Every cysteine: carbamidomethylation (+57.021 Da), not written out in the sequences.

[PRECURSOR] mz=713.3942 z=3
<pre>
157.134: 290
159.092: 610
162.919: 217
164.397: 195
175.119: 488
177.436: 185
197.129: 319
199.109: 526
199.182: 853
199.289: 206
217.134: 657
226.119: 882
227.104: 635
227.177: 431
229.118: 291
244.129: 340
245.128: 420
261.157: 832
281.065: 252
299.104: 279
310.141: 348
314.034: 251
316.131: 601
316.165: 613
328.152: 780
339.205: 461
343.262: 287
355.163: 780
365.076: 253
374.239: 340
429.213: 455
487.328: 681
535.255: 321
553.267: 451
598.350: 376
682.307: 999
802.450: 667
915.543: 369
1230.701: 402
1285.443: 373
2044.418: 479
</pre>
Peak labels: 159.092 (W immonium); 199.182 (a2); 227.177 (b2); 244.129 (y2-NH3); 261.157 (y2); 310.141 (int. PET-H2O); 328.152 (int. PET); 355.163 (int. PQE); 374.239 (y3); 429.213 (int. LWE); 487.328 (y4); 553.267 (int. PETPQ); 598.350 (y5-H2O); 682.307 (int. PETPQE); 802.450 (y6); 915.543 (y7); 1230.701 (y10)
Peptide matches:
1) ILPETPQEPFALWEILNK (90%)
Modifications: none | Chemical formula: C102H156N22O28 | Cleavages seen: 7 of 17 | From protein: Collagen alpha-1(XIV) chain (COL14A1, A0A286XTG1) | Precursor neutral mass: 2137.161 Da | Order not fixed by the main ion series: P3-E8, P9-A11, W13-E14, N17-K18

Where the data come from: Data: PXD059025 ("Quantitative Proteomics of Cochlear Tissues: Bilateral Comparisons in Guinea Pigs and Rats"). Species listed for the study: Rattus norvegicus and Cavia porcellus. The sample: run type: fraction series; material: cochlea (whole tissue); health: healthy; extract: SDS-PAGE in-gel trypsin digest; fraction: gel slice 2. The proteins were cleaved with trypsin. Measured on Q Exactive (HCD).